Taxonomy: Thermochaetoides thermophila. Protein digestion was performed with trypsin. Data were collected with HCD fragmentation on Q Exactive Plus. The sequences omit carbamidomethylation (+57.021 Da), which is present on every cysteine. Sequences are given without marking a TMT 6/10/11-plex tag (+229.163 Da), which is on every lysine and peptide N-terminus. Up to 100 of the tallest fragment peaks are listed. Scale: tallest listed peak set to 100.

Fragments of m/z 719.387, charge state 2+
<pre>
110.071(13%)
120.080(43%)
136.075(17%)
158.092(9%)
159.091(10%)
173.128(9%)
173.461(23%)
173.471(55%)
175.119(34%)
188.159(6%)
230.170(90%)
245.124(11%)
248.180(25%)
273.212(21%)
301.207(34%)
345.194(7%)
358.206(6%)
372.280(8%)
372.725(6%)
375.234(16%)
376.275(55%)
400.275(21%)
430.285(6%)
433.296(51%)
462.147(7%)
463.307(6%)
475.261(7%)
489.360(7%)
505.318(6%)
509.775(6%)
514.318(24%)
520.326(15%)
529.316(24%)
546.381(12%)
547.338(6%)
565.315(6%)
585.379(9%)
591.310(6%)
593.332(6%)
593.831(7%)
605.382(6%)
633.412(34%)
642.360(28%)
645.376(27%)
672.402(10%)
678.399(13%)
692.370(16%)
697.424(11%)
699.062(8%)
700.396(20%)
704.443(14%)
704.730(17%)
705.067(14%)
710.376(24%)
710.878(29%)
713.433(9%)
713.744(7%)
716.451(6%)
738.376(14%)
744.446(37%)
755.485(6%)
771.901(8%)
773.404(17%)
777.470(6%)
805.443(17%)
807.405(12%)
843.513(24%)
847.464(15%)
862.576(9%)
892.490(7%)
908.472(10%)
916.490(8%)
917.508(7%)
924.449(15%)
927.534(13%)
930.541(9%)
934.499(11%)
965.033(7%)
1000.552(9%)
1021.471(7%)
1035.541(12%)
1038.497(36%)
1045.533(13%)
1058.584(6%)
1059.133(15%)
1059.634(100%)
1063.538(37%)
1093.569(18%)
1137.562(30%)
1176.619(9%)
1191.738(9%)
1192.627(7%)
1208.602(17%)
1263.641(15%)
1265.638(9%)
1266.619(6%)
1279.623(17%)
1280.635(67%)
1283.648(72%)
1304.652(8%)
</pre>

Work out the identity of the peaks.
y1 at 175.119; y3 at 375.234; y5 at 591.310; y6 at 738.376; y7 at 924.449; y8 at 1038.497; y9 at 1137.562; b1 at 301.207; b2 at 400.275; b3 at 514.318; b4 at 700.396; b5 at 847.464; b6 at 934.499; b7 at 1063.538; b8 at 1176.619; y1-NH3 at 158.092; y2-NH3 at 245.124; y3-NH3 at 358.206; y8-NH3 at 1021.471; b6-H2O at 916.490; b7-H2O at 1045.533; a1 at 273.212; a2 at 372.280; a4 at 672.402; a7 at 1035.541; p-H2O^2+ at 710.376; p-NH3^2+ at 710.878; imm F at 120.080; imm W at 159.091; cleaved tag at 230.170

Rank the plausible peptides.
AVNWFSEISR
Match probability: 99%